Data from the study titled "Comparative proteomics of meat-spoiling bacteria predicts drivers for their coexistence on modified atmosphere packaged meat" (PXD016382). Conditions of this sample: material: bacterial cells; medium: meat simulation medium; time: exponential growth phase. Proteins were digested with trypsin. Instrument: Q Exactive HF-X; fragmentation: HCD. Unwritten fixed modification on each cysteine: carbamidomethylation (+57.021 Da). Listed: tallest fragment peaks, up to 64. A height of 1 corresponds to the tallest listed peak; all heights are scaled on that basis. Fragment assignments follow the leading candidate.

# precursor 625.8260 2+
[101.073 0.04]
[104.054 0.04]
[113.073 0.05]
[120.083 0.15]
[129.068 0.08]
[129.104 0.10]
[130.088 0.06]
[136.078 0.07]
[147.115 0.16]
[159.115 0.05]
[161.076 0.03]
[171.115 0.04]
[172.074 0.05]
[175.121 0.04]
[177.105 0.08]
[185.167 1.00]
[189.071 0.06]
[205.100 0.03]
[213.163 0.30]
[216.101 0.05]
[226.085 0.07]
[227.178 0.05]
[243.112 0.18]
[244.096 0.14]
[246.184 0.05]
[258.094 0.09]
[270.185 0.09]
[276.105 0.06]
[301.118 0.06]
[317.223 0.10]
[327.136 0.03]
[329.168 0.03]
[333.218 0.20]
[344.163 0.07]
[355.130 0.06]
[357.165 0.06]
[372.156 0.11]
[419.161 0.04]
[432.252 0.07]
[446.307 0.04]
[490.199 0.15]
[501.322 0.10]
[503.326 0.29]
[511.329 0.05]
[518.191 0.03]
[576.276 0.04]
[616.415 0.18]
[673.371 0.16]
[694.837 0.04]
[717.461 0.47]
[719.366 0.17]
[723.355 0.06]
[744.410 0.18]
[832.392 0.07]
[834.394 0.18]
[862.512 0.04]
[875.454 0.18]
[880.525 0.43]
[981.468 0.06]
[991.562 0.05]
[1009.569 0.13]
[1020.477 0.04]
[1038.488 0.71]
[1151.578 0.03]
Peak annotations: 147.12 -> y1+; 317.22 -> y3+; 432.25 -> y4+; 719.37 -> y7+; 834.39 -> y8+; 981.47 -> y9+; 1038.49 -> y10+; 1151.58 -> y11+; 213.16 -> b2+; 270.19 -> b3+; 129.10 -> y1-H2O+; 130.09 -> y1-NH3+; 1020.48 -> y10-H2O+; 185.17 -> a2+; 120.08 -> immonium F
Match: VIGFDGTEDGLK (prob. 0.99)
Theoretical neutral mass: 1249.6190 Da; Precursor mass error: +14.7 ppm; Share of listed intensity explained: 41%; Cleavages seen: 8 of 11; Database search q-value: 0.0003; Observed mass: 1249.637 Da; Order not fixed by the main ion series: G6-E8, G10-L11